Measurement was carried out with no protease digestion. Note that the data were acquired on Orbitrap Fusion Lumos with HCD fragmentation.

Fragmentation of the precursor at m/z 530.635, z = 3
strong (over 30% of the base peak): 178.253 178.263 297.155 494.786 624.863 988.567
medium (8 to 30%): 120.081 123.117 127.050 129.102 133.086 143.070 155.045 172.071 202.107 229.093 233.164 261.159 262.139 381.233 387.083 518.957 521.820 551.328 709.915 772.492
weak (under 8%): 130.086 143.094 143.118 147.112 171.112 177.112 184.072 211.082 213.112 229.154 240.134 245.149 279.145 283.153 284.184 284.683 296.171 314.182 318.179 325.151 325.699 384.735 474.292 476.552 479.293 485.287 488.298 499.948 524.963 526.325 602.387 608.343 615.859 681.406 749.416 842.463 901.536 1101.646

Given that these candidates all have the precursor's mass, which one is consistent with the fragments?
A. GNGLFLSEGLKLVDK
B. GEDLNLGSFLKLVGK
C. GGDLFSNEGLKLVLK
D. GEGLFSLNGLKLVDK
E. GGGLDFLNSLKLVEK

GNGLFLSEGLKLVDK, candidate A.

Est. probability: 0.99
Annotation: y11^2+ at 624.863 | y9 at 988.567 | y9^2+ at 494.786 | y10^2+ at 551.328 | imm. F at 120.081 | LF-CO internal at 233.164 | y13^2+ at 709.915 | b2 at 172.071 | b3 at 229.093 | y7 at 772.492 | LF internal at 261.159 | y1-H2O at 129.102 | b2-NH3 at 155.045 | y2 at 262.139 | parent-NH3^3+ at 524.963 | y8 at 901.536 | y1 at 147.112 | GLF internal at 318.179 | b4-NH3 at 325.151 | GL-CO internal at 143.118 | y10 at 1101.646 | y12^2+ at 681.406 | b3-H2O at 211.082 | y11-H2O^2+ at 615.859 | y5 at 602.387 | GL internal at 171.112 | y1-NH3 at 130.086 | y4 at 474.292